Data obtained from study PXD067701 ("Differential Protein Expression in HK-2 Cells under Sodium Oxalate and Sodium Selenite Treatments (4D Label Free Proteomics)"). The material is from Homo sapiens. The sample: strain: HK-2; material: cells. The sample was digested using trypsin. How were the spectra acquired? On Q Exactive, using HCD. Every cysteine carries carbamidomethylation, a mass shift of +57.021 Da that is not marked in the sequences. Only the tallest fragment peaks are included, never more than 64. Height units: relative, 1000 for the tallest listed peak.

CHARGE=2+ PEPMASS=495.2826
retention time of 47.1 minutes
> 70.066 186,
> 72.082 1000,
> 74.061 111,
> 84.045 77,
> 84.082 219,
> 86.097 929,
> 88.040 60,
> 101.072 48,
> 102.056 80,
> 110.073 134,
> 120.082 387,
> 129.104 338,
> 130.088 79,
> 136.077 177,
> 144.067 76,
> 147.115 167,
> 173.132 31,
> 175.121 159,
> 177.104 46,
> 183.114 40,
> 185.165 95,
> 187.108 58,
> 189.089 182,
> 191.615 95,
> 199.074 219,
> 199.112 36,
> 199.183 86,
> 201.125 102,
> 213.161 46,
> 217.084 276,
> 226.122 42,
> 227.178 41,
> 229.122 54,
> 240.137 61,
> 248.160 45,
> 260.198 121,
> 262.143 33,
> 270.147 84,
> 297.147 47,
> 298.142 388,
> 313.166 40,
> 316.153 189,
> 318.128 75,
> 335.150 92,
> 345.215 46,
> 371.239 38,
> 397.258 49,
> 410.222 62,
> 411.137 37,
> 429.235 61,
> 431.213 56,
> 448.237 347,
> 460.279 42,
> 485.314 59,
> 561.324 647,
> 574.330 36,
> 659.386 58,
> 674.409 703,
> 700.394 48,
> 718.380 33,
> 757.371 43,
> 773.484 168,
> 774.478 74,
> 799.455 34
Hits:
1. DTVLILCR (confidence 99%)
Modifications: only the fixed ones
Chemical formula: C42H76N12O13S
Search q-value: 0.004
Source protein: Calcyclin-binding protein (CACYBP, Q9HB71)
Location: 148-155
Order taken from the database: D1-T2
Peak assignments:
175.121 y1
335.150 y2
448.237 y3
561.324 y4
674.409 y5
773.484 y6
217.084 b2
316.153 b3
429.235 b4
318.128 y2-NH3
431.213 y3-NH3
199.074 b2-H2O
298.142 b3-H2O
88.040 a1
189.089 a2
173.132 internal TV-CO
183.114 internal TV-H2O
185.165 internal VL-CO
199.183 internal LI-CO
201.125 internal TV
213.161 internal VL
227.178 internal LI
72.082 V immonium
74.061 T immonium
86.097 L/I immonium